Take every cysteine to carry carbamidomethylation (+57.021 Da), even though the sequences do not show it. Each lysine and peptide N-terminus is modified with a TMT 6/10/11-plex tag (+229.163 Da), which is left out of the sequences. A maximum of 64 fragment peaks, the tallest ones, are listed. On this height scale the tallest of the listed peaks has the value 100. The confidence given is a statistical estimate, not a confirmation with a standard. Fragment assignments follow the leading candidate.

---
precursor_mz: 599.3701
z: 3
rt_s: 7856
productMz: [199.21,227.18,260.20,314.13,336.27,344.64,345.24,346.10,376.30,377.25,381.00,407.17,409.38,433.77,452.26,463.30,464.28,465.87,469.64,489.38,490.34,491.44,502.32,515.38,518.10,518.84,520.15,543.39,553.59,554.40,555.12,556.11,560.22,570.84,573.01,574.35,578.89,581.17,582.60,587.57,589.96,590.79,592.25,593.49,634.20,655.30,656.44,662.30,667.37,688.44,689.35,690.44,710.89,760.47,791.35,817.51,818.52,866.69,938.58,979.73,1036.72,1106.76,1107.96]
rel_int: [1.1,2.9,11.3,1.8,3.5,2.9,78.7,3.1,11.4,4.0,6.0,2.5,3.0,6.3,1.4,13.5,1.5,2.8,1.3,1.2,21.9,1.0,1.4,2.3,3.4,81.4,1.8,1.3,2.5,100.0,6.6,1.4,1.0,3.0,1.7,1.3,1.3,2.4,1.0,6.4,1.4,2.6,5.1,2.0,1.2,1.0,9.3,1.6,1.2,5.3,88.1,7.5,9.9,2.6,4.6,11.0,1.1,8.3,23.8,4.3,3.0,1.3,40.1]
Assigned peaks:
- 376.30: y1 +K
- 463.30: y2 +S
- 592.25: y3 +E
- 689.35: y4 +P
- 345.24: y4^2
- 760.47: y5 +A
- 381.00: y5^2
- 817.51: y6 +G
- 409.38: y6^2
- 465.87: y7^2 +L
- 570.84: y9^2 +PL
- 656.44: b4
- 866.69: b6 +PL
- 433.77: b6^2
- 979.73: b7 +L
- 490.34: b7^2
- 1036.72: b8 +G
- 518.84: b8^2
- 1107.96: b9 +A
- 554.40: b9^2
- 710.89: b12^2 +PES
- 515.38: a3
- 377.25: y1 isotope
- 464.28: y2 isotope
- 690.44: y4 isotope
- 818.52: y6 isotope
Best match: EAILPLLGAPESK (99%)
PTMs: only the fixed ones
Calculated monoisotopic mass: 1795.0861 Da
Explained intensity: 82%
Backbone bonds with an ion: 8 of 12

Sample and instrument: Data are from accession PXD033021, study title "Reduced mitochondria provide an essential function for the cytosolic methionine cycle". This one is from Paratrimastix pyriformis. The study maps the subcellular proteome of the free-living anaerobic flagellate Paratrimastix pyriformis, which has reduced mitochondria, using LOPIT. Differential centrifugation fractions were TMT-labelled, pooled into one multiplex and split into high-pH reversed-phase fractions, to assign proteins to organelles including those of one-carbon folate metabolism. Conditions of this sample: material: cells; tmt channels: differential centrifugation subcellular fractions (LOPIT). The protease here was trypsin. Acquired on Orbitrap Fusion with CID. Low-resolution MS/MS; allow 0.5 m/z on fragment masses.